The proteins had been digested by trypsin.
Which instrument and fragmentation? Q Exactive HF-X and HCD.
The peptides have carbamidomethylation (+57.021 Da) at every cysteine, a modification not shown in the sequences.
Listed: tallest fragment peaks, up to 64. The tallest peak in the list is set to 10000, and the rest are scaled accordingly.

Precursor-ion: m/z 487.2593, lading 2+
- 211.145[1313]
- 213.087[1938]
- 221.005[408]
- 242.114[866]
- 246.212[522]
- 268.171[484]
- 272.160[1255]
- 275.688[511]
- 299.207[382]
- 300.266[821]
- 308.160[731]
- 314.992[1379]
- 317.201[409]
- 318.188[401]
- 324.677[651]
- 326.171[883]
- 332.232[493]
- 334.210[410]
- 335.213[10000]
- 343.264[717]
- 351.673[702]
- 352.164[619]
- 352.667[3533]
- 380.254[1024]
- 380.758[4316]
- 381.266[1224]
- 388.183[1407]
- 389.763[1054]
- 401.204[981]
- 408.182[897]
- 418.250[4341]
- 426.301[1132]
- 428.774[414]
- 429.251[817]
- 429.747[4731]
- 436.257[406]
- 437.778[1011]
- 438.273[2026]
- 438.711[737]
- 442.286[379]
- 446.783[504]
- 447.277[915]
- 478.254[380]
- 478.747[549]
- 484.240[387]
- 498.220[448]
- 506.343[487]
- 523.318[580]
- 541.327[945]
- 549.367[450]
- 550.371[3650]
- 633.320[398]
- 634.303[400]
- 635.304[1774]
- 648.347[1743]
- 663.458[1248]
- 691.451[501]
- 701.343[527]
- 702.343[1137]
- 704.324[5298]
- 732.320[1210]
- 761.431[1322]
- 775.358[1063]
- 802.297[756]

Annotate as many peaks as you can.
335.213: y3 +PGR(+6.02), 648.347: y5 +K(+4.03)T(+79.97), 324.677: y5^2+, 761.431: y6 +L, 429.747: y7^2+ +P, 213.087: b2 +DP, 326.171: b3 +L, 317.201: y3-H2O, 318.188: y3-NH3, 418.250: y4-H3PO4, 498.220: y4-H2O, 550.371: y5-H3PO4, 275.688: y5-H3PO4^2+, 663.458: y6-H3PO4, 332.232: y6-H3PO4^2+, 380.758: y7-H3PO4^2+, 308.160: b3-H2O, 541.327: b5-H3PO4, 388.183: b7-H2O^2+, 438.273: p-H3PO4^2+, 478.254: p-H2O^2+, 478.747: p-NH3^2+, 211.145: internal PL, 246.212: internal LK(+4.03), 343.264: internal PLK(+4.03)

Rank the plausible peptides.
#1 DPLK(+4.03)T(+79.97)PGR(+6.02) - 0.99

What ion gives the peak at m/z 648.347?
m/z 648.347, ion y5, the last 5 residues (KTPGR), charge 1+.

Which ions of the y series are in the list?
y3, y5, y6 and y7.

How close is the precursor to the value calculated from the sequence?
The m/z should be 487.2592 in theory, so the error is +0.2 ppm.